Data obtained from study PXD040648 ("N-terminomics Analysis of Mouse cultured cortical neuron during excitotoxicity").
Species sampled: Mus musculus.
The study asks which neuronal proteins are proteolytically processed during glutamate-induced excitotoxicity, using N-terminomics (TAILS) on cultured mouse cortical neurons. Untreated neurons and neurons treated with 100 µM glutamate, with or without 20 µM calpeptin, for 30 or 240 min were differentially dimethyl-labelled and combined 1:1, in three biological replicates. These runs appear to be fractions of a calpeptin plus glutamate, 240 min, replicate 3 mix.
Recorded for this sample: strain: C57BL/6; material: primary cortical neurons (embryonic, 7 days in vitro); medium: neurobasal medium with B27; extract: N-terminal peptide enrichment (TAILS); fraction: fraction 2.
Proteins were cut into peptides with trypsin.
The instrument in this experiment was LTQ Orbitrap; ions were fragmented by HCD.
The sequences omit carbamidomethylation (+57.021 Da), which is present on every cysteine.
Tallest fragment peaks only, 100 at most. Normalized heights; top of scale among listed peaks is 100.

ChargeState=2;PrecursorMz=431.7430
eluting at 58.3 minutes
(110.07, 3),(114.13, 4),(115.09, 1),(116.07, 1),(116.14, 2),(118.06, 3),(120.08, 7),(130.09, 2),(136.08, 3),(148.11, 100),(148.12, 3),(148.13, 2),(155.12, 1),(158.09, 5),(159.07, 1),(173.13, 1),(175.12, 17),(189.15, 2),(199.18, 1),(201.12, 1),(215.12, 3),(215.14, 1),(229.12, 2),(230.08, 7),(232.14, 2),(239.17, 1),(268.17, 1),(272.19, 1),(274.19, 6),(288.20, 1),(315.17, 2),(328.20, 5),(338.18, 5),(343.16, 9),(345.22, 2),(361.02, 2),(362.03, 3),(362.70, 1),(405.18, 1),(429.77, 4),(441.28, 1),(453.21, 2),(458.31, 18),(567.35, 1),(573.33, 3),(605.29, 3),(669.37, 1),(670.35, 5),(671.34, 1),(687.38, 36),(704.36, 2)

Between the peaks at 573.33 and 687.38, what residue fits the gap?
Gap: 114.05 | Match: asparagine (N) | Residue mass: 114.04

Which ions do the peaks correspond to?
y1 175.12, y2 232.14, y3 345.22, y4 458.31, y5 573.33, y6 687.38, b3 405.18, y1-17 158.09, y2-17 215.12, y3-17 328.20, y4-17 441.28, y6-18 669.37, b6-18 670.35, b6-17 671.34, a1 148.11, internal DI-28 201.12, internal DI 229.12, internal ND 230.08, internal NDI 343.16, immonium F 120.08

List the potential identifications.
- (+28.03)-FNDILGR (good, 90%)

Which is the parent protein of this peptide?
Casein kinase II subunit alpha (Csnk2a1, Q60737), residues 269 to 275.

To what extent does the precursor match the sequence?
The calculated m/z equals 431.7427; accordingly, the error equals +0.7 ppm.

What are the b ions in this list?
b3.